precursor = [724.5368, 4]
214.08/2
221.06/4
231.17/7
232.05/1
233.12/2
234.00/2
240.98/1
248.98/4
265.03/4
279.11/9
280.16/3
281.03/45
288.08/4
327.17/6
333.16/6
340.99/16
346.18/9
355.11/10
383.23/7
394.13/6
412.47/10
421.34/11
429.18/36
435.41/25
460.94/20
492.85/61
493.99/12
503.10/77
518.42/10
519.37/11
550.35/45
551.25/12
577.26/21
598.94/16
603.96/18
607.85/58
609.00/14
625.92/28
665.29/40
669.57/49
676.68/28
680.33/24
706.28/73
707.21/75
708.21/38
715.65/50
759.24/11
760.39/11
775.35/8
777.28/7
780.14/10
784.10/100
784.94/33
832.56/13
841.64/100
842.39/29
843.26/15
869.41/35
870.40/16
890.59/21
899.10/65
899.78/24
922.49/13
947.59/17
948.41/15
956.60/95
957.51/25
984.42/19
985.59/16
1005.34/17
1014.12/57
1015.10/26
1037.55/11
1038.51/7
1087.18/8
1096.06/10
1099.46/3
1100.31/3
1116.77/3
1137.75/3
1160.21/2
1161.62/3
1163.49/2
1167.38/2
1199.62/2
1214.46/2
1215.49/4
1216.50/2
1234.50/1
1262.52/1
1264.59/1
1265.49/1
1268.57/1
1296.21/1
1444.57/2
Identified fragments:
  383.23 y3+
  435.41 b6++
  492.85 b7++
  519.37 y8++
  550.35 b8++
  577.26 b4+
  607.85 b9++
  625.92 y10++
  665.29 b10++
  669.57 y11++
  706.28 b5+
  759.24 y6+
  780.14 b12++
  784.10 y13++
  832.56 y14-H2O++
  841.64 y14++
  869.41 b6+
  870.40 b6+ isotope
  899.10 y15++
  922.49 y7+
  947.59 y16-H2O++
  956.60 y16++
  984.42 b7+
  1014.12 y17++
  1037.55 y8+
  1038.51 y8+ isotope
  1099.46 b8+
  1100.31 b8+ isotope
  1214.46 b9+
Best match: M(ox)KDE(cam)EYDDDDDNSNVDYYNVAHR 35%; or M(ox)K(cam)DEEYDDDDDNSNVDYYNVAHR 25%; or M(ox)KD(cam)EEYDDDDDNSNVDYYNVAHR 20%; or M(ox)KDEE(cam)YDDDDDNSNVDYYNVAHR 10%
Positional isomers that this scan does not fully resolve.
Source protein: Transcription regulatory protein SNF2 (SNF2, P22082)
Position in protein: 728-750
Protein's organism: Saccharomyces cerevisiae
Observed mass: 2894.118 Da

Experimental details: Biological source: Saccharomyces cerevisiae. Conditions of this sample: material: Snf2-GFP affinity purification; extract: GFP nanobody pull-down, in-gel trypsin digest. Digestion protease: trypsin. Source instrument: Orbitrap Fusion. Fragment tolerance: 0.5 m/z.